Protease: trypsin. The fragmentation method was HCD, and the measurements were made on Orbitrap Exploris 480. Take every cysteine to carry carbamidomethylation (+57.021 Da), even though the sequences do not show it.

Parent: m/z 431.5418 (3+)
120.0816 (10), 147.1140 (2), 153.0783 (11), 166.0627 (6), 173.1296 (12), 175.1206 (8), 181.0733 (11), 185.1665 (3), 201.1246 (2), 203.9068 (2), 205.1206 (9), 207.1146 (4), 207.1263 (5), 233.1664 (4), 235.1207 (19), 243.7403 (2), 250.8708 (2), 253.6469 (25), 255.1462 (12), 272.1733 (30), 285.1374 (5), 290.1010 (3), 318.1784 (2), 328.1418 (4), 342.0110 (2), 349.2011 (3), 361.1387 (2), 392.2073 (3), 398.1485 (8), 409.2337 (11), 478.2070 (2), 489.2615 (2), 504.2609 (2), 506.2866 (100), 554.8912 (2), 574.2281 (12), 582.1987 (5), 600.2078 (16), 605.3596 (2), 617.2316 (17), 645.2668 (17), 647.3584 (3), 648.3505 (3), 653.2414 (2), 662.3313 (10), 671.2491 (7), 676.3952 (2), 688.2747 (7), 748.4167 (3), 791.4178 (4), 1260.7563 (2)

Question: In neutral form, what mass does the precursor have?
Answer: 1291.604 Da, i.e. (m/z − 1.00728) × 3.

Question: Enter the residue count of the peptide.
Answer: It has 11 residues.

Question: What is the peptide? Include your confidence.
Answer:
1. [Carbamyl]-HFSSDAVPHPR [90%]

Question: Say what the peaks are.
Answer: {"y1": 175.1206, "y2": 272.1733, "y3": 409.2337, "y3²⁺": 205.1206, "y4": 506.2866, "y4²⁺": 253.6469, "y5": 605.3596, "y6": 676.3952, "y7": 791.4178, "b1": 181.0733, "b2": 328.1418, "b5": 617.2316, "b6": 688.2747, "y2-NH3": 255.1462, "y3-NH3": 392.2073, "y4-NH3": 489.2615, "a1": 153.0783, "int. PH-CO": 207.1263, "int. PH": 235.1207, "int. SSD": 290.1010, "int. SSDA": 361.1387, "immonium F": 120.0816}